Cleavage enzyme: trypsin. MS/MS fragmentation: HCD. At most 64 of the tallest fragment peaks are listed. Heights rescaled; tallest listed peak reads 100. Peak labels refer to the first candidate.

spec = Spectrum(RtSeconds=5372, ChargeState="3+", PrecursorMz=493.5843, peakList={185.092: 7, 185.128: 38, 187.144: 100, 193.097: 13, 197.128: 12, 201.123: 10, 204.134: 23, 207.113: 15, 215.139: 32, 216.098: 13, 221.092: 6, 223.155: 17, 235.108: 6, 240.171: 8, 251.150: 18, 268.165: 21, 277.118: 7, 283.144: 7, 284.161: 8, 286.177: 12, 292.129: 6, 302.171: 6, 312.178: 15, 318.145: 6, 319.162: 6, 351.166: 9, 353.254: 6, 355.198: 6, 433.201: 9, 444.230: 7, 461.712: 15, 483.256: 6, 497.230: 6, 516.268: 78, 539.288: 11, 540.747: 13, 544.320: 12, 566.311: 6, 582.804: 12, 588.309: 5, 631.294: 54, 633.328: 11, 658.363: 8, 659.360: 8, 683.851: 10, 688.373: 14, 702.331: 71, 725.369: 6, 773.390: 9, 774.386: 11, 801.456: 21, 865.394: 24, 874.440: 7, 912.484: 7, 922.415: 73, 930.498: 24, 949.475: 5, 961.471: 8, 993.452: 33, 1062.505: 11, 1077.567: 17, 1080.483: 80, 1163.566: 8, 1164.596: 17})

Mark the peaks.
ion	m/z
y2 +HR	312.178
y4 +GF	516.268
y5 +D	631.294
y6 +A	702.331
y7 +Y	865.394
y7^2+	433.201
y8 +G	922.415
y8^2+	461.712
y9 +A	993.452
y9^2+	497.230
y10 +S	1080.483
y10^2+	540.747
b2 +IA	185.128
b3 +T	286.177
b3-18	268.165
GY-28 internal	193.097
IS internal	201.123
YA-28 internal	207.113
SAG internal	216.098
GY internal	221.092
YA internal	235.108
TIS-18 internal	284.161
AGY internal	292.129
TIS internal	302.171

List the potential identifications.
1. IATISAGYADGFHR (confidence 0.99)
Likely also present: ITTSFELNRVDGK/3 at m/z 493.93, with y2 204.134, b2 215.139, y3 319.162, y6 688.373, y7 801.456, y8 930.498, y9 1077.567, y10 1164.596